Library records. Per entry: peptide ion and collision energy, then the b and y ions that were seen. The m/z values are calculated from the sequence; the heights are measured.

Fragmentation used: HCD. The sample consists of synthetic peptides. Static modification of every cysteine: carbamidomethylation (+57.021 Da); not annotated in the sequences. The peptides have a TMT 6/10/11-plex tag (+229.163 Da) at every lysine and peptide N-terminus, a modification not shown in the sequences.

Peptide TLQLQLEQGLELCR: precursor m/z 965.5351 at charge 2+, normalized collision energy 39
mz=175.119 i=46.00 label=y1
mz=331.218 i=100.00 label=b1
mz=335.150 i=15.00 label=y2
mz=444.302 i=56.01 label=b2
mz=448.234 i=38.99 label=y3
mz=572.361 i=83.98 label=b3
mz=577.276 i=9.00 label=y4
mz=685.445 i=31.01 label=b4
mz=690.360 i=4.00 label=y5
mz=747.382 i=13.00 label=y6
mz=813.503 i=37.99 label=b5
mz=875.440 i=20.00 label=y7
mz=926.587 i=14.00 label=b6
mz=1004.483 i=12.00 label=y8
mz=1055.630 i=13.00 label=b7
mz=1117.567 i=14.00 label=y9
mz=1183.688 i=4.00 label=b8
mz=1240.710 i=6.00 label=b9
mz=1245.626 i=12.00 label=y10
mz=1353.794 i=2.00 label=b10
mz=1358.710 i=13.00 label=y11
mz=1482.837 i=2.00 label=b11
mz=1486.768 i=6.00 label=y12
mz=1599.852 i=5.00 label=y13

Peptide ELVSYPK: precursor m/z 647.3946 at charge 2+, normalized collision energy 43
mz=359.213 i=73.00 label=b1
mz=376.276 i=18.99 label=y1
mz=472.297 i=58.01 label=b2
mz=473.328 i=100.00 label=y2
mz=571.365 i=32.01 label=b3
mz=636.392 i=9.00 label=y3
mz=658.397 i=31.01 label=b4
mz=723.424 i=14.00 label=y4
mz=821.461 i=7.00 label=b5
mz=822.492 i=8.00 label=y5
mz=935.576 i=2.00 label=y6

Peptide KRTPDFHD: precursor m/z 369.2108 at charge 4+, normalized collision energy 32
mz=134.045 i=11.00 label=y1
mz=248.515 i=3.00 label=b2^3+
mz=271.104 i=7.00 label=y2
mz=282.197 i=1.00 label=b3^3+
mz=294.218 i=3.00 label=b1^2+
mz=315.630 i=2.00 label=y5^2+
mz=352.890 i=100.00 label=b5^3+
mz=372.268 i=1.00 label=b2^2+
mz=401.913 i=11.00 label=b6^3+
mz=418.172 i=5.00 label=y3
mz=447.599 i=2.00 label=b7^3+
mz=528.832 i=25.00 label=b5^2+
mz=533.199 i=3.00 label=y4
mz=602.366 i=5.00 label=b6^2+
mz=630.252 i=2.00 label=y5

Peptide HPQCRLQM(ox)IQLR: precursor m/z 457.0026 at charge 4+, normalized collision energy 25
mz=175.119 i=5.00 label=y1
mz=184.118 i=7.00 label=b1^2+
mz=288.203 i=3.00 label=y2
mz=296.674 i=3.00 label=b3^2+
mz=367.229 i=62.01 label=b1
mz=383.876 i=4.00 label=b7^3+
mz=416.262 i=7.00 label=y3
mz=432.888 i=7.00 label=b8^3+
mz=486.927 i=100.00 label=y11^3+
mz=511.282 i=1.00 label=b6^2+
mz=513.269 i=2.00 label=b10^3+
mz=529.346 i=4.00 label=y4
mz=537.316 i=2.00 label=y8^2+
mz=575.311 i=3.00 label=b7^2+
mz=617.331 i=18.01 label=y9^2+
mz=648.829 i=3.00 label=b8^2+
mz=676.381 i=2.00 label=y5
mz=681.361 i=12.00 label=y10^2+
mz=705.371 i=1.00 label=b9^2+
mz=729.887 i=7.00 label=y11^2+
mz=769.400 i=1.00 label=b10^2+

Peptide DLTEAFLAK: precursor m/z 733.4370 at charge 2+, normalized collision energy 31
mz=345.197 i=68.02 label=b1
mz=376.276 i=100.00 label=y1
mz=447.313 i=73.00 label=y2
mz=458.281 i=45.00 label=b2
mz=559.329 i=39.99 label=b3
mz=560.397 i=39.99 label=y3
mz=688.371 i=68.02 label=b4
mz=707.465 i=52.98 label=y4
mz=759.409 i=70.02 label=b5
mz=778.502 i=64.01 label=y5
mz=906.477 i=66.99 label=b6
mz=907.545 i=41.99 label=y6
mz=1008.593 i=43.99 label=y7
mz=1019.561 i=50.00 label=b7
mz=1090.598 i=43.99 label=b8
mz=1121.677 i=31.01 label=y8

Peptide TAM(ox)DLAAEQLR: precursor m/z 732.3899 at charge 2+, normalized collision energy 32
mz=288.203 i=6.00 label=y2
mz=331.218 i=37.99 label=b1
mz=402.255 i=22.00 label=b2
mz=416.262 i=36.01 label=y3
mz=549.290 i=4.00 label=b3
mz=616.341 i=11.00 label=y5
mz=664.317 i=29.00 label=b4
mz=687.378 i=21.00 label=y6
mz=777.401 i=10.00 label=b5
mz=800.462 i=100.00 label=y7
mz=848.439 i=18.01 label=b6
mz=915.489 i=21.00 label=y8
mz=919.476 i=14.00 label=b7
mz=1048.518 i=18.01 label=b8
mz=1062.525 i=4.00 label=y9
mz=1133.562 i=9.00 label=y10
mz=1176.577 i=11.00 label=b9
mz=1289.661 i=8.00 label=b10

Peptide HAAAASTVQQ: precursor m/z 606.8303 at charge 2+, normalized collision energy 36
mz=147.076 i=100.00 label=y1
mz=275.135 i=14.00 label=y2
mz=326.192 i=45.00 label=b5^2+
mz=367.229 i=18.99 label=b1
mz=438.266 i=11.00 label=b2
mz=509.303 i=16.00 label=b3
mz=580.340 i=20.00 label=b4
mz=651.378 i=42.99 label=b5
mz=738.410 i=23.00 label=b6
mz=839.457 i=35.01 label=b7
mz=938.526 i=11.00 label=b8
mz=1066.584 i=15.00 label=b9

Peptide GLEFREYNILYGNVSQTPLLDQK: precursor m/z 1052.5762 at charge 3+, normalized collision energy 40
mz=287.192 i=4.00 label=b1
mz=376.276 i=47.00 label=y1
mz=400.276 i=10.00 label=b2
mz=416.748 i=3.00 label=b5^2+
mz=504.334 i=100.00 label=y2
mz=529.318 i=20.00 label=b3
mz=562.801 i=3.00 label=b7^2+
mz=619.361 i=43.99 label=y3
mz=619.822 i=47.00 label=b8^2+
mz=676.364 i=43.99 label=b9^2+
mz=732.445 i=39.99 label=y4
mz=732.906 i=42.99 label=b10^2+
mz=814.438 i=23.00 label=b11^2+
mz=832.488 i=4.00 label=b5
mz=842.948 i=37.99 label=b12^2+
mz=845.529 i=15.00 label=y5
mz=899.970 i=71.00 label=b13^2+
mz=942.582 i=77.00 label=y6
mz=949.504 i=12.00 label=b14^2+
mz=993.020 i=12.00 label=b15^2+
mz=1043.630 i=18.99 label=y7
mz=1057.049 i=7.00 label=b16^2+
mz=1107.573 i=13.00 label=b17^2+
mz=1124.594 i=4.00 label=b7
mz=1238.637 i=14.00 label=b8
mz=1258.720 i=14.00 label=y9
mz=1351.721 i=8.00 label=b9
mz=1464.805 i=8.00 label=b10

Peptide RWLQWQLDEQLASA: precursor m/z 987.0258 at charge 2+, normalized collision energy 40
mz=177.087 i=13.00 label=y2
mz=248.124 i=2.00 label=y3
mz=386.271 i=15.00 label=b1
mz=572.351 i=5.00 label=b2
mz=620.861 i=10.00 label=b7^2+
mz=678.375 i=100.00 label=b8^2+
mz=685.435 i=9.00 label=b3
mz=742.896 i=30.00 label=b9^2+
mz=806.925 i=23.00 label=b10^2+
mz=813.493 i=17.00 label=b4
mz=999.573 i=8.00 label=b5
mz=1127.631 i=10.00 label=b6
mz=1240.715 i=2.00 label=b7
mz=1355.742 i=20.00 label=b8
mz=1484.785 i=6.00 label=b9

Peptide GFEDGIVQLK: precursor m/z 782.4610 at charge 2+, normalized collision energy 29
mz=287.192 i=4.00 label=b1
mz=376.276 i=28.00 label=y1
mz=434.260 i=8.00 label=b2
mz=489.360 i=21.00 label=y2
mz=563.303 i=15.00 label=b3
mz=617.418 i=22.00 label=y3
mz=678.330 i=100.00 label=b4
mz=716.487 i=26.00 label=y4
mz=735.351 i=7.00 label=b5
mz=829.571 i=3.00 label=y5
mz=848.435 i=27.00 label=b6
mz=886.592 i=85.01 label=y6
mz=947.504 i=23.00 label=b7
mz=1001.619 i=16.00 label=y7
mz=1075.562 i=23.00 label=b8
mz=1130.662 i=9.00 label=y8
mz=1188.646 i=20.00 label=b9
mz=1277.730 i=6.00 label=y9